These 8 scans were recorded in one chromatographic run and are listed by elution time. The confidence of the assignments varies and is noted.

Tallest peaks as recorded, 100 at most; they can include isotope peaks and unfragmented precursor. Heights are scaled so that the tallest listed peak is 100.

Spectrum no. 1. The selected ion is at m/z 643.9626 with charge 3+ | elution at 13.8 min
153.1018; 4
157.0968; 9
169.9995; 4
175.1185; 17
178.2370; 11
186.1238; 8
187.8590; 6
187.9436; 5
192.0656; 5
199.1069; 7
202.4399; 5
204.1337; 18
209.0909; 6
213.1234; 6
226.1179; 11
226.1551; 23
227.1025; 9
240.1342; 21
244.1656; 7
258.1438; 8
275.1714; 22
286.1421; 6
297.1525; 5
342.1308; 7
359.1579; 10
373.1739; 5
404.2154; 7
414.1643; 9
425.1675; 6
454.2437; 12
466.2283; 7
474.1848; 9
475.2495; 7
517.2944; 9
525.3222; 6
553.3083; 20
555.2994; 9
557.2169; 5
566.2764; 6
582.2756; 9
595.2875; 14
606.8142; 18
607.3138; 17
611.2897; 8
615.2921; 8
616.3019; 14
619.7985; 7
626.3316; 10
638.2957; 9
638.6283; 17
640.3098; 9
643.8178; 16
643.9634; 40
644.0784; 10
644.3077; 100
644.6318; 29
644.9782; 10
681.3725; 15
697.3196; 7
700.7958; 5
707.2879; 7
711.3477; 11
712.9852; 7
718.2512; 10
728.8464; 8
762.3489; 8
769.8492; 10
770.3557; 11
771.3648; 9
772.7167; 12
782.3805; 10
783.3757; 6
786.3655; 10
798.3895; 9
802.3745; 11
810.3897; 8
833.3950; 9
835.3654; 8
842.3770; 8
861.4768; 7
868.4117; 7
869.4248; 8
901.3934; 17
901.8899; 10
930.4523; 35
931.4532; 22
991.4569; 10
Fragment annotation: none
Proposed peptides: unidentified

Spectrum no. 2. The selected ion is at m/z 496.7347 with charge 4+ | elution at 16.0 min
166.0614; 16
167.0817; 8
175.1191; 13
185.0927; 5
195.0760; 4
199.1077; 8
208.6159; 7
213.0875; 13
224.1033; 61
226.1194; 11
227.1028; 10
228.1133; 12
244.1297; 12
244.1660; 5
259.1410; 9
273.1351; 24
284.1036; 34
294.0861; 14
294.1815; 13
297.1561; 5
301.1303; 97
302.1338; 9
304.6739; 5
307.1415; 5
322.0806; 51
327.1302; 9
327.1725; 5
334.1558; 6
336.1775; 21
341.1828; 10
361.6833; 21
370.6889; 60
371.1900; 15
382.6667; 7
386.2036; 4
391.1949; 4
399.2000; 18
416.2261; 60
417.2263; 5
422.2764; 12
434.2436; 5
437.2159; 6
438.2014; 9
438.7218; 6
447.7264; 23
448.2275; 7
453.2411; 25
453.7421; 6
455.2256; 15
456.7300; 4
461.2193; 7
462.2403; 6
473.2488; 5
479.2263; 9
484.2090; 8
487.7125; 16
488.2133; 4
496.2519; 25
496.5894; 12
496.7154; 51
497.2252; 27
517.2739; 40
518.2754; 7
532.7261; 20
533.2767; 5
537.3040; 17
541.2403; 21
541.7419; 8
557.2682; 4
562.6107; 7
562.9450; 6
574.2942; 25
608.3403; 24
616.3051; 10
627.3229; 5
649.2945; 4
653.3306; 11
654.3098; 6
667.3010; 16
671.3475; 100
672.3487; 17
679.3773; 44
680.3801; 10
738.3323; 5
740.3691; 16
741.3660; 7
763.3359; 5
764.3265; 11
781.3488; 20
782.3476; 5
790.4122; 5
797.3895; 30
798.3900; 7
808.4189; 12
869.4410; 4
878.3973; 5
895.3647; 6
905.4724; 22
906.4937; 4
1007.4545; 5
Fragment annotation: none
Proposed peptides: no peptide assigned
Seems to contain ions of: YHPDKNPDNPEAADKFK [z=4] - 294.1815 is y2, 301.1303 is b2, 422.2764 is y3, 537.3040 is y4, 608.3403 is y5, 679.3773 is y6, 808.4189 is y7, 905.4724 is y8

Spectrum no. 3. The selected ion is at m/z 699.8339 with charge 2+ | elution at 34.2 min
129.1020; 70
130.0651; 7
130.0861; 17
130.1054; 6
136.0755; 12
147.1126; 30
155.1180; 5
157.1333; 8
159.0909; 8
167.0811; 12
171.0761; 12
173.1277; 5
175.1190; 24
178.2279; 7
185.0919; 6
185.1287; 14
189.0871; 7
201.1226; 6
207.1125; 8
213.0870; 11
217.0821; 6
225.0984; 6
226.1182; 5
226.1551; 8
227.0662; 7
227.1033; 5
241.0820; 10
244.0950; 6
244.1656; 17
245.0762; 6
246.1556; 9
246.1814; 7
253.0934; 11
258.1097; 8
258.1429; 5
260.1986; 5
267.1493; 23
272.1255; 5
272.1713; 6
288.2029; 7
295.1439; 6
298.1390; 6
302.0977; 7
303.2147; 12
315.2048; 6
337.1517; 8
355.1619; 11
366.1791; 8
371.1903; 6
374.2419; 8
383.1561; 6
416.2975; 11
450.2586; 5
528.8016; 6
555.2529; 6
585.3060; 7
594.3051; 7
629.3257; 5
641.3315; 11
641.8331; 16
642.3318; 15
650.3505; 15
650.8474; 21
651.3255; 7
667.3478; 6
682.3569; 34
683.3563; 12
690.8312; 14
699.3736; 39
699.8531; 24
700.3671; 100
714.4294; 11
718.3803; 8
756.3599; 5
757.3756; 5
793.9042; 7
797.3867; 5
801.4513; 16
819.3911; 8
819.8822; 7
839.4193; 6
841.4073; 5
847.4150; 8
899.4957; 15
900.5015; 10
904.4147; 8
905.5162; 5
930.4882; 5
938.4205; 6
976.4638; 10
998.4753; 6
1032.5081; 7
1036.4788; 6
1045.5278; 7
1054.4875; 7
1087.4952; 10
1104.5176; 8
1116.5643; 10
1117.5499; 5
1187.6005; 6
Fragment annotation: 147.1126 is y1 +K, 260.1986 is y2 +L, 374.2419 is y3 +N, 718.3803 is y6 +NTE, 847.4150 is y7 +E, 976.4638 is y8 +E, 1104.5176 is y9 +Q, 295.1439 is b2 +FF, 129.1020 is y1-H2O, 130.0861 is y1-NH3, 1087.4952 is y9-NH3, 267.1493 is a2, 690.8312 is p-H2O++, 130.1054 is y1-H2O 13C
Proposed peptides:
* FFQEENTENLK (good, 95%)
Bond coverage: 7 of 10
From protein: 26S proteasome non-ATPase regulatory subunit 12 (Psmd12, Q9D8W5)
Species: Mus musculus

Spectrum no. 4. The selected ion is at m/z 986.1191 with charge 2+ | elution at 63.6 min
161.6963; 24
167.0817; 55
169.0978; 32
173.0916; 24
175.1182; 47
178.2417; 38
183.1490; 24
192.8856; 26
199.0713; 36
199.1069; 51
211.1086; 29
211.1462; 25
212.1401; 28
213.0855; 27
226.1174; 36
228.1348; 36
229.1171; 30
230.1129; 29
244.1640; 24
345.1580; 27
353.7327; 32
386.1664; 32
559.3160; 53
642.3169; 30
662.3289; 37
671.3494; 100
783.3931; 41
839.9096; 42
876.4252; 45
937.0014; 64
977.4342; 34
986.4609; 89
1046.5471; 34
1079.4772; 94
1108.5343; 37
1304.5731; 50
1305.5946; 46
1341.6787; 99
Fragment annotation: none
Proposed peptides: no peptide assigned

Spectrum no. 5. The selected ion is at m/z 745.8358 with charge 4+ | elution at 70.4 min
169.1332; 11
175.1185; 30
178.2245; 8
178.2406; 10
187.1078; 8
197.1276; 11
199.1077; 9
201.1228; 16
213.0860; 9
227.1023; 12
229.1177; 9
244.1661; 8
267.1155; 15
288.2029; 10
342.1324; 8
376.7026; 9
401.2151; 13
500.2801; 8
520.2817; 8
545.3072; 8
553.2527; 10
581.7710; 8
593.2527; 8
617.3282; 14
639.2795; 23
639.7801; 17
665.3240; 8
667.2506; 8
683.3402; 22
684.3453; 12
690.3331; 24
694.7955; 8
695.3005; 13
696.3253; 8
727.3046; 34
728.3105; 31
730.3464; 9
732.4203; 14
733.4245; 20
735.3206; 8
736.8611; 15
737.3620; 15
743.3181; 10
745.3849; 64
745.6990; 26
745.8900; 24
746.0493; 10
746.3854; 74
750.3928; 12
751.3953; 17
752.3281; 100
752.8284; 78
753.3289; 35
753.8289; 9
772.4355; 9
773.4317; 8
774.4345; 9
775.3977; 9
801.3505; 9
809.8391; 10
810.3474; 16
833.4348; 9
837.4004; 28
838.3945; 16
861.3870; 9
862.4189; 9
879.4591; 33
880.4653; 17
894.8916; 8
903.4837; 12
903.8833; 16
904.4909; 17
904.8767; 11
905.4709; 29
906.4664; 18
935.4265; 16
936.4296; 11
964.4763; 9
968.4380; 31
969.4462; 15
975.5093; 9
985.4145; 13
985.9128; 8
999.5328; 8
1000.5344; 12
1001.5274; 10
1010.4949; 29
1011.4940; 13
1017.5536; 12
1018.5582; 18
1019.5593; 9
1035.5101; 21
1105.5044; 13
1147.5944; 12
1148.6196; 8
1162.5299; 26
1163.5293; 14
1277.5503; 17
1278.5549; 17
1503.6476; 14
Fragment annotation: none
Proposed peptides: unidentified

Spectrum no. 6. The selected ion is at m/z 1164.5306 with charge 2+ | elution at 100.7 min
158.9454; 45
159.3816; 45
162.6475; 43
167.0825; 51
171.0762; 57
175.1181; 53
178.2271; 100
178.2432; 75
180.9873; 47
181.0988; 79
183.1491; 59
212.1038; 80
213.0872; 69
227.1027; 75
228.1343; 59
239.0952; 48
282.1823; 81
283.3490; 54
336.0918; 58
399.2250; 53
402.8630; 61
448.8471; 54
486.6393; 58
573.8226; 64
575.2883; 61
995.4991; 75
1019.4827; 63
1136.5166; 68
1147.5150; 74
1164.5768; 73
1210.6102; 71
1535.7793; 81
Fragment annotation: none
Proposed peptides: none found

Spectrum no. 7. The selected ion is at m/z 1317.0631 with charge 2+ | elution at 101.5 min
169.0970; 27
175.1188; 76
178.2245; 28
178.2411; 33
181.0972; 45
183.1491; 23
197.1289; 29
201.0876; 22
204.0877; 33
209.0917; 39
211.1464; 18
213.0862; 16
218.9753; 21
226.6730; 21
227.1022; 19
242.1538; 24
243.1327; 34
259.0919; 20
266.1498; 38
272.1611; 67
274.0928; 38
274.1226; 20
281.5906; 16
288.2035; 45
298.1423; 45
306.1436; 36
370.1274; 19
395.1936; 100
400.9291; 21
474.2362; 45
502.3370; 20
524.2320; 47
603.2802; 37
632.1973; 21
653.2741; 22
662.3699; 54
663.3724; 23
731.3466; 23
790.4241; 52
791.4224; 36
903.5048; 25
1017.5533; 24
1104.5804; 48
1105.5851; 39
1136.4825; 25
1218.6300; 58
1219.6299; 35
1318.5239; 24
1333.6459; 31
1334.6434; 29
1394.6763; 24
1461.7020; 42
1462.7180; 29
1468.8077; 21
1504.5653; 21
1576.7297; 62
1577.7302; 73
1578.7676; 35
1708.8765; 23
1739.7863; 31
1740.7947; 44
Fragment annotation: none
Proposed peptides: no reliable match

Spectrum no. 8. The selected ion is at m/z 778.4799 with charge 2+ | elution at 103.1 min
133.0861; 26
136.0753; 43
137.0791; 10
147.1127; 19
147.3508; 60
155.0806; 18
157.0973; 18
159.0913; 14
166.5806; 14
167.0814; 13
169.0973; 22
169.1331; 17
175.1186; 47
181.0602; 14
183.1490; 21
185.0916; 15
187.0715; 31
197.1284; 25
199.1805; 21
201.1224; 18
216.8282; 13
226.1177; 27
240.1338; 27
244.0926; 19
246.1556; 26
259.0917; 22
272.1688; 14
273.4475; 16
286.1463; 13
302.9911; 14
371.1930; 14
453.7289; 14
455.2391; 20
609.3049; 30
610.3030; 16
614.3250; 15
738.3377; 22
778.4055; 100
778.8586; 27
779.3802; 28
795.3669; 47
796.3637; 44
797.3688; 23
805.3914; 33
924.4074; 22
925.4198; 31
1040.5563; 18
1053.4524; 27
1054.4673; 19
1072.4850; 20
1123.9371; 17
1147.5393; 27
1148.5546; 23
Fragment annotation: none
Proposed peptides: not identified
Seems to contain ions of: AFVHWYVGEGMEEGEFSEAR [z=3] - 175.1186 is y1, 246.1556 is y2, 455.2391 is b4, 738.3377 is y6, 795.3669 is y7, 924.4074 is y8, 1053.4524 is y9

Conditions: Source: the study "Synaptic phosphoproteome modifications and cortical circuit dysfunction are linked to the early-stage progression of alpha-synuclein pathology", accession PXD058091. Sample: Mus musculus. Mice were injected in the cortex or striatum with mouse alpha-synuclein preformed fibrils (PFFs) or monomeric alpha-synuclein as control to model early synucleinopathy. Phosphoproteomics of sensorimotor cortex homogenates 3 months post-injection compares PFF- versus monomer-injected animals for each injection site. Experimental condition: strain: C57; material: sensorimotor cortex homogenate; treatment: alpha-synuclein preformed fibrils; time: 3 months post-injection; extract: phosphopeptide enrichment (PolyMAC). Cleaved with trypsin. Instrument: Orbitrap Fusion Lumos; fragmentation: HCD.